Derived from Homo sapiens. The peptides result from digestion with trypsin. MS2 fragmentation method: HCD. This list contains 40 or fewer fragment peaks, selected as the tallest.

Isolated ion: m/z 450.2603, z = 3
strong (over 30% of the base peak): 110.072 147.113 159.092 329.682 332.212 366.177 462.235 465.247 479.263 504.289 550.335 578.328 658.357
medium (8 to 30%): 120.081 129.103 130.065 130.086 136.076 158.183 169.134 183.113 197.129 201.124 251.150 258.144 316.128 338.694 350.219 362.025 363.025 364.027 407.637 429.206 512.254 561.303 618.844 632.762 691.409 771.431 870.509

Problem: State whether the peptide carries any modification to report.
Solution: Yep: deamidation on Q10.

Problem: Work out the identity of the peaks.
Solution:
y1: 147.113
y3: 462.235
y4: 561.303
y5: 658.357
y5 2+: 329.682
y6: 771.431
y7: 870.509
y8 2+: 504.289
b4: 479.263
b5: 578.328
b6: 691.409
y1-H2O: 129.103
y1-NH3: 130.086
y2-H2O: 258.144
a2: 201.124
a5: 550.335
int. PV-CO: 169.134
int. PV: 197.129
int. LH: 251.150
int. WQ[+0.9840]: 316.128
int. LHV: 350.219
int. DLH: 366.177
int. DLHV: 465.247
int. PVWQ[+0.9840]: 512.254
imm. H: 110.072
imm. W: 159.092

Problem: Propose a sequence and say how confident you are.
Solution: LDLHVIPVWQ[+0.9840]K - 99%

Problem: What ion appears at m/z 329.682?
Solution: The peak at m/z 329.682 is assigned to y5 2+, which represents the last 5 residues (PVWQK), charge 2+.

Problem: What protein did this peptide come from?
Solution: Neuroendocrine convertase 1 (PCSK1, P29120), residues 144 to 154.

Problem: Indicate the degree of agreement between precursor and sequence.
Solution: We calculate m/z 450.2590, so the error is +3.0 ppm.